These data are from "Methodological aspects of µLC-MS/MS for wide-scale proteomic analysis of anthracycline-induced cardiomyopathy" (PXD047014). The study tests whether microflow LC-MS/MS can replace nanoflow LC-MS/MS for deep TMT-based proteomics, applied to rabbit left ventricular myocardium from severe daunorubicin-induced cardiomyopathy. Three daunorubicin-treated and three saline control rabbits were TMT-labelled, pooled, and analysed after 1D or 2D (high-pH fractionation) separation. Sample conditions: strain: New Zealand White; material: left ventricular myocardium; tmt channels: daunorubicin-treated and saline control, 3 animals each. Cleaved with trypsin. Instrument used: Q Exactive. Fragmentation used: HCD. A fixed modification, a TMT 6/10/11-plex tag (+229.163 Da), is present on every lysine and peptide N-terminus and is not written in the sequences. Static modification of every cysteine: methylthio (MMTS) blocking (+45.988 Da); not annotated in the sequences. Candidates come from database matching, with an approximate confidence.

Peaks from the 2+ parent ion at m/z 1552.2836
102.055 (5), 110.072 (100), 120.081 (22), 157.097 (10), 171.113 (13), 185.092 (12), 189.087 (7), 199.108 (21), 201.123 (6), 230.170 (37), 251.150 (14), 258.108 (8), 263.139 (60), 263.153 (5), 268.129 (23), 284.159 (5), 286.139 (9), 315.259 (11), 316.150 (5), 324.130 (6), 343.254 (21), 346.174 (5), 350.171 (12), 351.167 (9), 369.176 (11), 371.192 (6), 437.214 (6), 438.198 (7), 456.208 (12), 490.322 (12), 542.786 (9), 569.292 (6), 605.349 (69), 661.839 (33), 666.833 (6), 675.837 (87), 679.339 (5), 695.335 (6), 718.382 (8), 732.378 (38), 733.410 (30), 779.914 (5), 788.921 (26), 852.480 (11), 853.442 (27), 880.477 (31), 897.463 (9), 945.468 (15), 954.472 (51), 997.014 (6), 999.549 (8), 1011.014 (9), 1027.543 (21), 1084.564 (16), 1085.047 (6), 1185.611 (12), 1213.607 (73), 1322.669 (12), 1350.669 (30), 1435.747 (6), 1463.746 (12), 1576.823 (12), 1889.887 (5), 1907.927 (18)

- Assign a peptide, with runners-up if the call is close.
  LFDQFFGEHLLESDLFPTSTSLSPF (prob. 99%)

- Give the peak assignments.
  y2 +PF at 263.14, y3 +S at 350.17, b1 +L at 343.25, b2 +F at 490.32, b3 +D at 605.35, b4 +Q at 733.41, b5 +F at 880.48, b6 +F at 1027.54, b7 +G at 1084.56, b8 +E at 1213.61, b9 +H at 1350.67, b10 +L at 1463.75, b11 +L at 1576.82, b12++ +E at 853.44, b14 +SD at 1907.93, b14++ at 954.47, b15++ +L at 1011.01, b14-H2O++ at 945.47, a1 at 315.26, a5 at 852.48, a6 at 999.55, a8 at 1185.61, a9 at 1322.67, a10 at 1435.75, internal SP-CO at 157.10, internal PT-CO at 171.11, internal SP at 185.09, internal TS at 189.09, internal PT at 199.11, internal SL at 201.12, internal HL at 251.15, internal PTS-H2O at 268.13, internal PTS at 286.14, internal SDL at 316.15, internal GEH at 324.13, internal FPT at 346.17, internal GEHL at 437.21, imm E at 102.06, imm H at 110.07, imm F at 120.08, cleaved tag at 230.17

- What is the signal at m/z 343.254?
  m/z 343.254 is b1: the first residue (L), charge 1+.

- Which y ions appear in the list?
  y2 and y3.

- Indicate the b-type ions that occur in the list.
  b1, b2, b3, b4, b5, b6, b7, b8, b9, b10, b11, b12, b14 and b15.